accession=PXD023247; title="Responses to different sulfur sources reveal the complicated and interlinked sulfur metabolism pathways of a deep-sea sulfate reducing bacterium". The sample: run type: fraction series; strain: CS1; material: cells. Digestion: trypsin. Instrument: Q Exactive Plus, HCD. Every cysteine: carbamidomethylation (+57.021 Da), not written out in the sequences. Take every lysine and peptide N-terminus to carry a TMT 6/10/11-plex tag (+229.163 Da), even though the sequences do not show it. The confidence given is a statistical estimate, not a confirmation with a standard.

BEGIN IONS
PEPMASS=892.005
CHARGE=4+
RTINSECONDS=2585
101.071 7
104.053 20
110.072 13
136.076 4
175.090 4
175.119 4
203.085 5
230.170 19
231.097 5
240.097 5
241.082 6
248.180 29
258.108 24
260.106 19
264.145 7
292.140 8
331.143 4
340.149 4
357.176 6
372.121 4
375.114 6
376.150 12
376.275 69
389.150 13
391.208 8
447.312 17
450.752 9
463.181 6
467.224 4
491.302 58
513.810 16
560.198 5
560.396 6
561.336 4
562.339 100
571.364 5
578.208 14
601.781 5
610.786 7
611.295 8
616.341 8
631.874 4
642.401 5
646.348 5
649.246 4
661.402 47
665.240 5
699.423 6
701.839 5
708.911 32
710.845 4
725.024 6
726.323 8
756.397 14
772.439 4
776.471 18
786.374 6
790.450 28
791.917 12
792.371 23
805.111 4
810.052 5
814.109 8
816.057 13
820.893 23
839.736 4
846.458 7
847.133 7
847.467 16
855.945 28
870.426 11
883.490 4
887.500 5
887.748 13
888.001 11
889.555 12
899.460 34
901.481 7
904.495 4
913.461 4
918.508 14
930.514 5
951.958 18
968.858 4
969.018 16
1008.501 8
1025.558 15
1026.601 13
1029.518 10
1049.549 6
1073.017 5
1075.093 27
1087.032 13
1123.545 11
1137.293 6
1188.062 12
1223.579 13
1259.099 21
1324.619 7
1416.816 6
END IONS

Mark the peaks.
376.275 [y1], 447.312 [y2], 560.396 [y3], 776.471 [y5], 889.555 [y6], 513.810 [y7^2], 631.874 [y9^2], 1416.816 [y11], 708.911 [y11^2], 847.467 [b14^2], 904.495 [b15^2], 969.018 [b16^2], 1025.558 [b17^2], 1075.093 [b18^2], 814.109 [b21^3], 847.133 [b22^3], 930.514 [b24^3], 968.858 [b25^3], 887.500 [p-18^4], 887.748 [p-17^4], 292.140 [internal PGH], 357.176 [internal ELN], 391.208 [internal VPGH], 467.224 [internal HLDT], 110.072 [immonium H], 230.170 [cleaved tag], 888.001 [p-17^4+i]

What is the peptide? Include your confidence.
EELNRPLIGVANSANEIVPGHVHLDTIAK
Match probability: 99%

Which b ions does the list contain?
b14, b15, b16, b17, b18, b21, b22, b24 and b25.

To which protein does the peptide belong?
Dihydroxy-acid dehydratase (ilvD, A0A6P1ZKK4), residues 27 to 55.

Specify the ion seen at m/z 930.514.
The ion b24^3 gives the peak at m/z 930.514; it corresponds to the first 24 residues (EELNRPLIGVANSANEIVPGHVHL), charge 3+.

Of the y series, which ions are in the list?
y1, y2, y3, y5, y6, y7, y9 and y11.